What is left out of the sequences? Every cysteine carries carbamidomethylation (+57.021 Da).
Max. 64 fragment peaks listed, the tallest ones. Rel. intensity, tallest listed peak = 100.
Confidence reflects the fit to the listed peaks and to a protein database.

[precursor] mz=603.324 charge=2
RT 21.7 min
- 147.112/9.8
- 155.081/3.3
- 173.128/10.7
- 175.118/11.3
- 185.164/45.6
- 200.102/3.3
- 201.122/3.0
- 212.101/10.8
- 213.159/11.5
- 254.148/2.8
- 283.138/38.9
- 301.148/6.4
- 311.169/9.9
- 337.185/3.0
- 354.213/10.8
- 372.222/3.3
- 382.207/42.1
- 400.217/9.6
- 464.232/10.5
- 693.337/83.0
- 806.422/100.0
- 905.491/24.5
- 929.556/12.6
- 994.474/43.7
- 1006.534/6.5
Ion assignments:
* 147.112 = y1
* 464.232 = y4
* 693.337 = y7
* 806.422 = y8
* 905.491 = y9
* 1006.534 = y10
* 200.102 = b3
* 301.148 = b4
* 400.217 = b5
* 283.138 = b4-H2O
* 382.207 = b5-H2O
* 372.222 = a5
* 173.128 = int TV-CO
* 185.164 = int VI-CO
* 201.122 = int TV
* 213.159 = int VI
ID: AGATVIGTATSEK (prob. 99%)
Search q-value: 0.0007; Observed mass: 1204.633 Da; Order not fixed by the main ion series: A1-A3, G7-A9, T10-E12

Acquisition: Enzyme: trypsin. These spectra were measured on Q Exactive.